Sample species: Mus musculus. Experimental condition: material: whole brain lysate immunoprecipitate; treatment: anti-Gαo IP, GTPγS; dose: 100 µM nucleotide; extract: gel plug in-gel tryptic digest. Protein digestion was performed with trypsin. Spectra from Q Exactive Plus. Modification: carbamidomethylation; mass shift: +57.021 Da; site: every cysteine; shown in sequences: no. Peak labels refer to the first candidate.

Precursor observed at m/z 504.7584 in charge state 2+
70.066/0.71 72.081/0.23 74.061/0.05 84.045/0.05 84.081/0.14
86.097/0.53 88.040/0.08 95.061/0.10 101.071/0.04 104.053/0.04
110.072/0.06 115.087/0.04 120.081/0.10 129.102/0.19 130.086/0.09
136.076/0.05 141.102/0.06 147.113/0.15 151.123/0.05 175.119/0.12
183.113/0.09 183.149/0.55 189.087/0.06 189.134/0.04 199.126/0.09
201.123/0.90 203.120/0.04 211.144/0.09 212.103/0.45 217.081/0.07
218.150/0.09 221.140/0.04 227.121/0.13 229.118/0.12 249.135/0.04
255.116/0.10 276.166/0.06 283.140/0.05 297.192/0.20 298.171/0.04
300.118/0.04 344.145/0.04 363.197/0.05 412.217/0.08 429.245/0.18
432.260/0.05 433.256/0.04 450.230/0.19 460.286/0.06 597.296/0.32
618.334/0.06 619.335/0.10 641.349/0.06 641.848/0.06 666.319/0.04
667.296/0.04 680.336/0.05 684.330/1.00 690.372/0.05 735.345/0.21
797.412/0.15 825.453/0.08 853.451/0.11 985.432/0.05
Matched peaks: 189.134 -> y(1) +R(me), 276.166 -> y(2) +S, 363.197 -> y(3) +S, 450.230 -> y(4) +S, 597.296 -> y(5) +F, 684.330 -> y(6) +S, 797.412 -> y(7) +I, 212.103 -> b(3) +GGP, 412.217 -> b(5) +IS, 666.319 -> y(6)-H2O, 667.296 -> y(6)-NH3, 183.113 -> internal IS-H2O, 183.149 -> internal PI-CO, 201.123 -> internal IS, 211.144 -> internal PI, 70.066 -> imm. P, 86.097 -> imm. L/I, 120.081 -> imm. F
Match: GGPISFSSSR(me)
Estimated confidence: 90%
Alternative assignments: none
Chemical formula: C43H69N13O15
Intensity explained: 58%
From protein: Myosin-10 (Myh10, Q61879)
Position in protein: 1931-1940
Precursor neutral mass: 1007.502 Da
Stretches of unproven order: G1-P3